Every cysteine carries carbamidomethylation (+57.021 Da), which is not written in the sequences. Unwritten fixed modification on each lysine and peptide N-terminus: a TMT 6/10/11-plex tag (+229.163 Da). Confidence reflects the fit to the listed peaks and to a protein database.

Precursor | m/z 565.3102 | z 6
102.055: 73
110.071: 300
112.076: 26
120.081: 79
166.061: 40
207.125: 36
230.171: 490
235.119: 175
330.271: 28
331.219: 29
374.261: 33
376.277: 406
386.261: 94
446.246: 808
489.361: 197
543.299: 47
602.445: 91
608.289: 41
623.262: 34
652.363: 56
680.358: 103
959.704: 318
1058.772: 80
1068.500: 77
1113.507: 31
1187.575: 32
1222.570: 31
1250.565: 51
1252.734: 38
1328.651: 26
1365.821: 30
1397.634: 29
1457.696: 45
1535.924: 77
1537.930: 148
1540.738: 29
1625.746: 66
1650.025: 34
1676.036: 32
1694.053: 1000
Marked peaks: {"376.28": "y1 +K", "489.36": "y2 +I", "602.45": "y3 +L", "959.70": "y4 +K", "1058.77": "y5 +V", "331.22": "b1 +T", "446.25": "b2 +D", "543.30": "b3 +P", "680.36": "b4 +H", "1068.50": "b7 +LCD", "608.29": "b8++ +F", "1328.65": "b9 +L", "1457.70": "b10 +E", "1540.74": "b11-H2O", "652.36": "a4", "207.13": "int. PH-CO", "235.12": "int. PH", "623.26": "int. PHLCD", "102.06": "imm(E)", "110.07": "imm(H)", "120.08": "imm(F)", "230.17": "whole tag"}
Possible identities:
#1 TDPHLCDFLETHFLDEEVKLIK (confidence 99%)
PTMs: only the fixed ones | Theoretical neutral mass: 3385.8200 Da | Bonds covered: 13 of 21 | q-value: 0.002 | Source protein: Ferritin light chain (FTL, P02792) | Residues: 122-143 | Species: Homo sapiens

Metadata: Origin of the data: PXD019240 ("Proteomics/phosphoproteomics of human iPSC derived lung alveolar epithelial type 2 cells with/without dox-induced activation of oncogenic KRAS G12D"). The sample material stems from Homo sapiens. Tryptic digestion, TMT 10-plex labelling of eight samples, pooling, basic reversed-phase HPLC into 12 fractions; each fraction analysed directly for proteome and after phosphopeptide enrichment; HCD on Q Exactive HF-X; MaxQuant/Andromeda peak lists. Conditions of this sample: strain: iPSC line with NKX2-1 GFP and SFTPC tdTomato reporters; material: iPSC-derived alveolar epithelial type 2 cells; genotype: doxycycline-inducible KRAS G12D in AAVS1; extract: whole proteome; tmt mix: doxycycline vs vehicle. The enzyme used for digestion was trypsin. Recorded on Q Exactive HF-X. Where isotope peaks gave a fragment's charge, it was converted to its singly charged m/z.